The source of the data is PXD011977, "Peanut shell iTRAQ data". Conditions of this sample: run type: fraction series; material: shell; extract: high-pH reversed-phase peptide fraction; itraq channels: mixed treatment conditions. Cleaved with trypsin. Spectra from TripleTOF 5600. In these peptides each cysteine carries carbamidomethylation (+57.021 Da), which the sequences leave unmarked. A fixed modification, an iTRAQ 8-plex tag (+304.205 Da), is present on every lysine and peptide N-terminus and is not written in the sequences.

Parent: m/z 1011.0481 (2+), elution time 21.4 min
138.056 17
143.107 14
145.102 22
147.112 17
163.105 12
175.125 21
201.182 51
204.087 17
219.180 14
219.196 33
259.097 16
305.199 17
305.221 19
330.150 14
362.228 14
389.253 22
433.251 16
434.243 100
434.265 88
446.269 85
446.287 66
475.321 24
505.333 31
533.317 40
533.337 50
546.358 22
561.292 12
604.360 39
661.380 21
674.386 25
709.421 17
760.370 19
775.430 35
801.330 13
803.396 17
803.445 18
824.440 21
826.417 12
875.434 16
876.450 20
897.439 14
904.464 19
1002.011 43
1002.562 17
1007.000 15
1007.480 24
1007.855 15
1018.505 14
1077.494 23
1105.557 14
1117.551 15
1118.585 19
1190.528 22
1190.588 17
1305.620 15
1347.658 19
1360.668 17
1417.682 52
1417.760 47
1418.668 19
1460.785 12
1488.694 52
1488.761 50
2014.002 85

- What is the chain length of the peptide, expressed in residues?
  Length: 16 residues.

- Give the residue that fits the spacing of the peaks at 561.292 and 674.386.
  The match is leucine or isoleucine (L/I): gap 113.094, residue mass 113.084.

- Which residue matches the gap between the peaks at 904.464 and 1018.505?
  Gap 114.041: asparagine (N), residue mass 114.043.

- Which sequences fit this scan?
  {"EVAGNENSLEIDSLAR": "99%"}

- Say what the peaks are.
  {"446.27": "y4", "1417.68": "y13", "1002.01": "p-H2O++", "533.32": "b2", "604.36": "b3", "775.43": "b5", "505.33": "a2", "674.39": "y6", "661.38": "b4", "1347.66": "b10", "904.46": "b6", "1360.67": "y12", "1105.56": "b8", "1018.51": "b7", "561.29": "y5"}